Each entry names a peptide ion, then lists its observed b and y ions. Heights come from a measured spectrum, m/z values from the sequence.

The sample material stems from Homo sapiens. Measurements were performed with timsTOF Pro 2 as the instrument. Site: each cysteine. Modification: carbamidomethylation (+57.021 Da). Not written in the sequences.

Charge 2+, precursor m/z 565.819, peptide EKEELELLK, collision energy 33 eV
258.145 / 24 = b2
260.197 / 17 = y2
373.281 / 35 = y3
387.187 / 13 = b3
502.324 / 19 = y4
516.230 / 32 = b4
615.408 / 14 = y5
629.314 / 26 = b5
744.450 / 52 = y6
758.357 / 24 = b6
871.441 / 18 = b7
873.493 / 100 = y7
984.525 / 10 = b8
1001.588 / 14 = y8

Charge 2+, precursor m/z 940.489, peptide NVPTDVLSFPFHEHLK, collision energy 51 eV
397.256 / 35 = y3
526.298 / 48 = y4
527.246 / 65 = b5
626.314 / 44 = b6
663.357 / 38 = y5
739.398 / 67 = b7
810.426 / 26 = y6
907.478 / 24 = y7
973.499 / 5 = b9
1054.547 / 17 = y8
1141.579 / 100 = y9
1254.663 / 29 = y10
1353.731 / 19 = y11
1569.806 / 13 = y13

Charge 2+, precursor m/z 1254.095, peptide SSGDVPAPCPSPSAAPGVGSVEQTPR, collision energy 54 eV
543.241 / 92 = b6
614.278 / 63 = b7
711.331 / 81 = b8
729.389 / 74 = y6
871.361 / 70 = b9
1029.532 / 100 = y10
1126.585 / 75 = y11
1197.622 / 44 = y12
1381.605 / 38 = b15
1452.744 / 50 = y15
1636.829 / 55 = y17

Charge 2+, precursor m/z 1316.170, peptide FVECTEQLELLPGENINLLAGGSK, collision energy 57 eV
419.225 / 97 = y5
532.309 / 100 = y6
766.308 / 13 = b6
1007.450 / 36 = b8
1136.493 / 53 = b9
1172.627 / 25 = y12
1249.577 / 16 = b10
1269.680 / 23 = y13
1362.661 / 61 = b11
1495.848 / 39 = y15

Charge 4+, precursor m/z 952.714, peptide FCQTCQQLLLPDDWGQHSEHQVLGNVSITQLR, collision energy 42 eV
308.106 / 50 = b2
436.165 / 80 = b3
537.213 / 41 = b4
630.393 / 21 = y5
697.243 / 50 = b5
717.425 / 49 = y6
732.918 / 77 = y13^2
816.494 / 40 = y7
825.302 / 41 = b6
840.955 / 13 = y15^2
930.537 / 52 = y8
953.360 / 73 = b7
987.558 / 33 = y9
1002.024 / 55 = y18^2
1066.444 / 77 = b8
1095.064 / 100 = y19^2
1152.578 / 73 = y20^2
1179.529 / 63 = b9
1258.617 / 57 = y22^2
1292.613 / 32 = b10
1315.160 / 38 = y23^2
1428.244 / 34 = y25^2

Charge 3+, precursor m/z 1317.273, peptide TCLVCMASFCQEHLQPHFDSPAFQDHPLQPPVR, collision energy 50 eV
375.170 / 95 = b3
468.293 / 100 = y4
806.488 / 64 = y7
943.547 / 43 = y8
994.492 / 9 = y17^2
1058.574 / 51 = y9
1181.497 / 70 = b19^2

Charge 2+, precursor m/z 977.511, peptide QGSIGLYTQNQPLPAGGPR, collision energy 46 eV
386.215 / 42 = y4
554.305 / 100 = y6
719.372 / 34 = b7
764.441 / 30 = y8
892.500 / 7 = y9
948.479 / 70 = b9
1006.543 / 65 = y10
1134.601 / 49 = y11
1190.580 / 51 = b11
1235.649 / 59 = y12